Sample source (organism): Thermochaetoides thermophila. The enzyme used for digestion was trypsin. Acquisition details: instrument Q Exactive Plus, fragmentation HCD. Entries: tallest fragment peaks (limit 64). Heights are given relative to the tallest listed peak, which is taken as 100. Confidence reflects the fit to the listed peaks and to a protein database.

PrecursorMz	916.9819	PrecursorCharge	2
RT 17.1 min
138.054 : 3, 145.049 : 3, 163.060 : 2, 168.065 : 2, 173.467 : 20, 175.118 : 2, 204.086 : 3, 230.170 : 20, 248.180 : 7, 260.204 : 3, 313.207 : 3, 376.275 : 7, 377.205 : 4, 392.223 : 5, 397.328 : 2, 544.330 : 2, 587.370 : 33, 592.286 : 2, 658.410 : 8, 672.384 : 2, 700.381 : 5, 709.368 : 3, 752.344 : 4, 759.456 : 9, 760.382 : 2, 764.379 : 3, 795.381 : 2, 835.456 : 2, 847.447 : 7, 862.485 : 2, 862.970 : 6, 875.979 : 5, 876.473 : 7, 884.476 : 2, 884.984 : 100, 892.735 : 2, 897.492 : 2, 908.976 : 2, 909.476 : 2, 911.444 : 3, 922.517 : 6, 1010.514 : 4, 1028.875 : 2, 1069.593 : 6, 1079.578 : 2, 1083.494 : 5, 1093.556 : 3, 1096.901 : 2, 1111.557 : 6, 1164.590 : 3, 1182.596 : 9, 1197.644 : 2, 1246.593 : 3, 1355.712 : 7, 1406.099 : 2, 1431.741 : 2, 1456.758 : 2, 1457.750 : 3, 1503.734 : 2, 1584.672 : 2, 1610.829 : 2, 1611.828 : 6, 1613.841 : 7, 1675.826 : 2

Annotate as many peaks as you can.
whole tag = 230.170; y1 = 376.275; b1 = 377.205; y3 = 587.370; y4 = 658.410; b5-CH4SO = 700.381; y5 = 759.456; b5 = 764.379; b6-CH4SO = 847.447; p-CH4SO^2 = 884.984; b6 = 911.444; y6 = 922.517; b7-CH4SO = 1010.514; y7 = 1069.593; b8-CH4SO = 1111.557; b9-CH4SO = 1182.596; y8 = 1197.644; b9 = 1246.593; y10 = 1355.712; y11 = 1456.758; y11 13C = 1457.750

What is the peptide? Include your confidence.
(+229.16)-M(+15.99)TGTQFYTAPNK(+229.16) - 99%

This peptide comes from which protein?
fumarate hydratase (CTHT_0012530, G0S168, Chaetomium thermophilum), residues 330 to 341.

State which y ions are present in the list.
y1, y3, y4, y5, y6, y7, y8, y10 and y11.

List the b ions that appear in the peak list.
b1, b5, b6 and b9.

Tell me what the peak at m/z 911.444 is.
The peak at m/z 911.444 is the ion b6, which here means the first 6 residues (MTGTQF), charge 1+.